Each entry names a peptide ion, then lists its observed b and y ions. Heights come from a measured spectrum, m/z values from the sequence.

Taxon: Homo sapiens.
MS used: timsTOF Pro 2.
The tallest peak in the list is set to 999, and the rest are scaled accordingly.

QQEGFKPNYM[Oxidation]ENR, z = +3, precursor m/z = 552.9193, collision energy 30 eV
(418.204,454) "y(3)"
(470.203,954) "y(7)(2+)"
(534.251,318) "y(8)(2+)"
(565.240,999) "y(4)"
(636.296,366) "y(10)(2+)"
(700.817,352) "y(11)(2+)"
(728.303,62) "y(5)"
(815.405,304) "b(7)"
(842.346,216) "y(6)"
(929.448,315) "b(8)"
(939.399,392) "y(7)"

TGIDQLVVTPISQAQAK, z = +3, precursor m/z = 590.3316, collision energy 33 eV
(346.208,491) "y(3)"
(387.187,264) "b(4)"
(417.246,339) "y(4)"
(421.740,382) "y(8)(2+)"
(515.246,278) "b(5)"
(545.304,352) "y(5)"
(571.332,130) "y(11)(2+)"
(628.330,211) "b(6)"
(632.336,999) "y(6)"
(727.398,185) "b(7)"
(745.420,408) "y(7)"
(826.467,223) "b(8)"
(842.473,392) "y(8)"
(927.515,83) "b(9)"
(943.521,160) "y(9)"
(1042.589,172) "y(10)"

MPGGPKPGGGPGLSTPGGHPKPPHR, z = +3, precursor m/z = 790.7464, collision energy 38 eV
(506.283,843) "y(4)"
(540.297,736) "y(10)(2+)"
(568.291,616) "b(6)"
(646.327,999) "b(15)(2+)"
(690.878,861) "y(13)(2+)"
(731.431,730) "y(6)"
(796.426,784) "y(16)(2+)"
(1014.548,239) "y(21)(2+)"
(1079.586,479) "y(10)"
(1190.599,640) "b(14)"

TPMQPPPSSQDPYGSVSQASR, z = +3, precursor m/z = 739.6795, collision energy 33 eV
(396.204,799) "y(8)(2+)"
(458.207,656) "b(4)"
(526.262,993) "y(10)(2+)"
(548.279,844) "y(5)"
(555.260,576) "b(5)"
(583.775,999) "y(11)(2+)"
(652.312,531) "b(6)"
(734.379,616) "y(7)"
(791.401,674) "y(8)"
(836.397,588) "b(8)"
(880.416,474) "y(17)(2+)"
(954.464,896) "y(9)"
(1051.488,554) "b(10)"
(1051.517,440) "y(10)"
(1166.515,593) "b(11)"
(1166.544,479) "y(11)"